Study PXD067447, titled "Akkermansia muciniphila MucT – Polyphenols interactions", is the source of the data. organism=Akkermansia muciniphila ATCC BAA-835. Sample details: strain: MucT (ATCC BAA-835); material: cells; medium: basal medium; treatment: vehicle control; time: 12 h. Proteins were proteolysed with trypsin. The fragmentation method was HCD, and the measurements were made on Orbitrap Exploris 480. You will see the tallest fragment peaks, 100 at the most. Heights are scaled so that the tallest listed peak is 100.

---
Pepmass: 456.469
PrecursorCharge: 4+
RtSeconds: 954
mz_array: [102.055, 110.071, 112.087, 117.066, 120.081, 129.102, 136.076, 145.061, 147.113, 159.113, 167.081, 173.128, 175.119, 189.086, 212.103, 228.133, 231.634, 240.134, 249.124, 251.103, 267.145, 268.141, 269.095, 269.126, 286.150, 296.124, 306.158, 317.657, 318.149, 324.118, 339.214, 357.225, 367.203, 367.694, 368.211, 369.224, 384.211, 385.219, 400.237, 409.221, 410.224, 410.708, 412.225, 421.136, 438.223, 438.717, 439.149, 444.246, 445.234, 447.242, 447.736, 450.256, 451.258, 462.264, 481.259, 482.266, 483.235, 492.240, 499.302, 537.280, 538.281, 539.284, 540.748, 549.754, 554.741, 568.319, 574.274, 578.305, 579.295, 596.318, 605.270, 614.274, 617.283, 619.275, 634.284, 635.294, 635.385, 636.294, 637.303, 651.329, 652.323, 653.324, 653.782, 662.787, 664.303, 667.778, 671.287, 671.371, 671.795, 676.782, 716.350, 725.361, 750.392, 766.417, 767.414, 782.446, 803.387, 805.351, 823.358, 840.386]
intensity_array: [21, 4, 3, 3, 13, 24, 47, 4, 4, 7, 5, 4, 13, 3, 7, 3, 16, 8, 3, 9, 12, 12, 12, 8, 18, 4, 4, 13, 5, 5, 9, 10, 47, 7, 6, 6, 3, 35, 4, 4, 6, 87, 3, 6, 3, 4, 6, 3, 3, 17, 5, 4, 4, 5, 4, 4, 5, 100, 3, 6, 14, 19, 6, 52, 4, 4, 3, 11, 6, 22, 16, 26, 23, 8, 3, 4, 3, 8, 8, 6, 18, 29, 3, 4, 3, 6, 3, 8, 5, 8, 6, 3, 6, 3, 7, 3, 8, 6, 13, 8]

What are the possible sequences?
ERVPNEDYSVGDRMR [99%]

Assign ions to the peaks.
175.12 [y1], 306.16 [y2], 462.26 [y3], 231.63 [y3++], 317.66 [y5++], 410.71 [y7++], 492.24 [y8++], 549.75 [y9++], 614.27 [y10++], 286.15 [b2], 385.22 [b3], 482.27 [b4], 596.32 [b5], 725.36 [b6], 840.39 [b7], 445.23 [y3-NH3], 617.28 [y5-NH3], 716.35 [y6-NH3], 803.39 [y7-NH3], 483.24 [y8-H2O++], 540.75 [y9-H2O++], 605.27 [y10-H2O++], 662.79 [y11-NH3++], 268.14 [b2-H2O], 269.13 [b2-NH3], 578.31 [b5-H2O], 579.30 [b5-NH3], 823.36 [b7-NH3], 102.06 [a1], 357.23 [a3], 568.32 [a5], 212.10 [int(PN)], 251.10 [int(YS)], 112.09 [R-NH3 immonium], 136.08 [Y immonium]